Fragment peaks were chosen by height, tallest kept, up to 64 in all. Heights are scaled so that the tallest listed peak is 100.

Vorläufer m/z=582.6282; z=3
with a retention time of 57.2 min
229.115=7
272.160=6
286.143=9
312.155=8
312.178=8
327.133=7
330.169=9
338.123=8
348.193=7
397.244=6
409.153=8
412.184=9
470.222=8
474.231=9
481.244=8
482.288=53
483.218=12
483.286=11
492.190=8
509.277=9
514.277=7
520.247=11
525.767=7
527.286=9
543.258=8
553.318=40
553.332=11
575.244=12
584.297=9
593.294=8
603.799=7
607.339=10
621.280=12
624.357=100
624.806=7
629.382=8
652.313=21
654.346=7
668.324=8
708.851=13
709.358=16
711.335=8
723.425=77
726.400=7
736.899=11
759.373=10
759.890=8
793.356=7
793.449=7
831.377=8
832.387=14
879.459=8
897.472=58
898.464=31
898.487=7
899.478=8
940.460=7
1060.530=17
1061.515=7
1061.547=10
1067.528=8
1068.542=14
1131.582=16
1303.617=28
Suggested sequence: VETIGDAYC[Propionamide]VAAGLHR
Chance of being right: 0.99
Theoretical neutral mass: 1744.8567 Da
Mass error: +3.5 ppm
Matched intensity: 57%
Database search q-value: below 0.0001
Protein's organism: Homo sapiens
Stretches of unproven order: V1-E2, G5-D6, G13-L14, H15-R16
Fragment matches:
229.115=7 b2
272.160=6 int. TIG
286.143=9 n/a
312.155=8 b3-H2O
312.178=8 y2
327.133=7 n/a
330.169=9 b3
338.123=8 n/a
348.193=7 n/a
397.244=6 n/a
409.153=8 int. AYC[Propionamide]
412.184=9 n/a
470.222=8 n/a
474.231=9 n/a
481.244=8 n/a
482.288=53 y4
483.218=12 n/a
483.286=11 n/a
492.190=8 n/a
509.277=9 n/a
514.277=7 n/a
520.247=11 n/a
525.767=7 n/a
527.286=9 n/a
543.258=8 n/a
553.318=40 y5
553.332=11 n/a
575.244=12 n/a
584.297=9 n/a
593.294=8 n/a
603.799=7 n/a
607.339=10 y6-NH3
621.280=12 n/a
624.357=100 y6
624.806=7 n/a
629.382=8 n/a
652.313=21 y12^2
654.346=7 n/a
668.324=8 b7-H2O
708.851=13 y13^2
709.358=16 y13^2 iso1
711.335=8 n/a
723.425=77 y7
726.400=7 n/a
736.899=11 n/a
759.373=10 y14^2
759.890=8 n/a
793.356=7 n/a
793.449=7 n/a
831.377=8 b8-H2O
832.387=14 n/a
879.459=8 n/a
897.472=58 y8
898.464=31 n/a
898.487=7 n/a
899.478=8 n/a
940.460=7 n/a
1060.530=17 y9
1061.515=7 n/a
1061.547=10 n/a
1067.528=8 n/a
1068.542=14 n/a
1131.582=16 y10
1303.617=28 y12

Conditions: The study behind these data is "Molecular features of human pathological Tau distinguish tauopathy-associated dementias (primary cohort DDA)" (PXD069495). The biological material was derived from Homo sapiens. Conditions of this sample: material: cerebral cortex; clinical group: Alzheimer disease; extract: sarkosyl-insoluble fraction. The peptides result from digestion with trypsin. The spectra were recorded on timsTOF Pro.